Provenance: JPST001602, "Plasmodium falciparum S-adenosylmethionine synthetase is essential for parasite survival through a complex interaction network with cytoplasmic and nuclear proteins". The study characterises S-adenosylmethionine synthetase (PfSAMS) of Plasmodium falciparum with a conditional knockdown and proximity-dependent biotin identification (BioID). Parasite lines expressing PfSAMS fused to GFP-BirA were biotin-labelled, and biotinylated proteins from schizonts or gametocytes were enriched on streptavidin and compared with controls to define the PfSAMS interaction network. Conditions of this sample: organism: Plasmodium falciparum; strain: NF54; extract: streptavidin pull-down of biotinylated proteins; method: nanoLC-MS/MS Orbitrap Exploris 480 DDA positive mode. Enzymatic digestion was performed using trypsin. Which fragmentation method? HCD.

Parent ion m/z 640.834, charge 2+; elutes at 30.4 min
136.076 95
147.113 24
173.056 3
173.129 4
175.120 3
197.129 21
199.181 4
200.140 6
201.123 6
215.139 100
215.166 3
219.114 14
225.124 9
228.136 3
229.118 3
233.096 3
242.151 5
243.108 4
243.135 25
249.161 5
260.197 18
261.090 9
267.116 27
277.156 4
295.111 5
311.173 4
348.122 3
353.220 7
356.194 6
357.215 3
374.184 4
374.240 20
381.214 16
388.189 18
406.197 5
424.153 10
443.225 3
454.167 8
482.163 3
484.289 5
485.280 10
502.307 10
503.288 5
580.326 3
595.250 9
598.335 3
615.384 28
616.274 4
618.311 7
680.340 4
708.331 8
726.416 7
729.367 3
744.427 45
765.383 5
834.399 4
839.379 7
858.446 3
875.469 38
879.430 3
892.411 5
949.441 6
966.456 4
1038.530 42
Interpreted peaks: 147.113 = y1+, 260.197 = y2+, 374.240 = y3+, 615.384 = y5+, 744.427 = y6+, 875.469 = y7+, 1038.530 = y8+, 243.135 = b2+, 406.197 = b3+, 357.215 = y3-NH3+, 484.289 = y4-H2O+, 726.416 = y6-H2O+, 858.446 = y7-NH3+, 225.124 = b2-H2O+, 388.189 = b3-H2O+, 215.139 = a2+, 200.140 = int(NI-CO), 228.136 = int(NI), 233.096 = int(ME-CO), 242.151 = int(LQ), 243.108 = int(QN), 249.161 = int(IY-CO), 261.090 = int(ME), 267.116 = int(YM-CO), 277.156 = int(IY), 295.111 = int(YM), 356.194 = int(LQN), 424.153 = int(YME), 136.076 = imm. Y
Putative peptide: EIYMELQNIK (99%)
Mods: none; Elemental formula: C57H93N13O18S; Calculated mass: 1279.6482 Da; Explained intensity: 73%; Cleavages seen: 7 of 9; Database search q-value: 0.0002; Neutral mass: 1279.653 Da; Stretches of unproven order: E1-I2, L6-Q7
Looks chimeric with: IDNDHLMISNFDENIK (3+), giving 229.118 = b2+, 595.250 = b5+, 618.311 = y5+, 708.331 = b6+, 765.383 = y6+, 839.379 = b7+, 966.456 = y8+